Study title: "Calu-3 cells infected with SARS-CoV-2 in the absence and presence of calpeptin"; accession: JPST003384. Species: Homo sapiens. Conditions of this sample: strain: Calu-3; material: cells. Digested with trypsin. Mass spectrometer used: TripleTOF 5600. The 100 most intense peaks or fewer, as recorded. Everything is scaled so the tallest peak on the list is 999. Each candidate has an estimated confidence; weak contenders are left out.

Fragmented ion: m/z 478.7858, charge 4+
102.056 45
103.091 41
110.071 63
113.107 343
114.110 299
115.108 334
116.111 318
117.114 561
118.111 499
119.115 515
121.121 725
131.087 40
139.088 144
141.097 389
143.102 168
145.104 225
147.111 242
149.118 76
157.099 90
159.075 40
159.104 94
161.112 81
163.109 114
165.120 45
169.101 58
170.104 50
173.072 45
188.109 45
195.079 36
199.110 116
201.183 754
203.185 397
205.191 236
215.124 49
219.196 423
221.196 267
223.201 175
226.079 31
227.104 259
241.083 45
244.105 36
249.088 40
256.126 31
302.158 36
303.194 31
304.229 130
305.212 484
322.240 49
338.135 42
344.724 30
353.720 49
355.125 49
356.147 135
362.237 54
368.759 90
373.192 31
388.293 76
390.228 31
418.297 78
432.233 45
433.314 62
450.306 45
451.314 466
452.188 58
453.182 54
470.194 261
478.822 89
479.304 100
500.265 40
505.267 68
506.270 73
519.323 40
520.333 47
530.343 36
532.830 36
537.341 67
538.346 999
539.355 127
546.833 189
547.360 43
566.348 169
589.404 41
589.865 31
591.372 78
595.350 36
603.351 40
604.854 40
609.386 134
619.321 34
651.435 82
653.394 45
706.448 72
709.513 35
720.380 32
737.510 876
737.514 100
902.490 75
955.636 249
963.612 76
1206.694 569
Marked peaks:
  451.31 y1 +K[iTRAQ8plex]
  538.35 y2 +S
  609.39 y3 +A
  706.45 y4 +P
  353.72 y4 2+
  737.51 b1 +[iTRAQ8plex]-K[iTRAQ8plex]
  963.61 b3 +PE
  546.83 b4 2+ +E
  1206.69 b5 +N
  520.33 y2-H2O
  591.37 y3-H2O
  344.72 y4-H2O 2+
  709.51 a1
  338.14 int PEE-H2O
  356.15 int PEE
  102.06 E immonium
  305.21 cleaved tag
  113.11 reporter ion
  114.11 reporter ion
  115.11 reporter ion
  116.11 reporter ion
  117.11 reporter ion
  118.11 reporter ion
  119.12 reporter ion
  121.12 reporter ion
  539.36 y2 isotope
Suggested sequence: [iTRAQ8plex]-K[iTRAQ8plex]PEENPASK[iTRAQ8plex], 0.99
Backbone bonds with an ion: 7 of 8 | Protein match: Eukaryotic translation initiation factor 4B (EIF4B, P23588) | Observed mass: 1911.114 Da | Residues the ladder does not order: P2-E3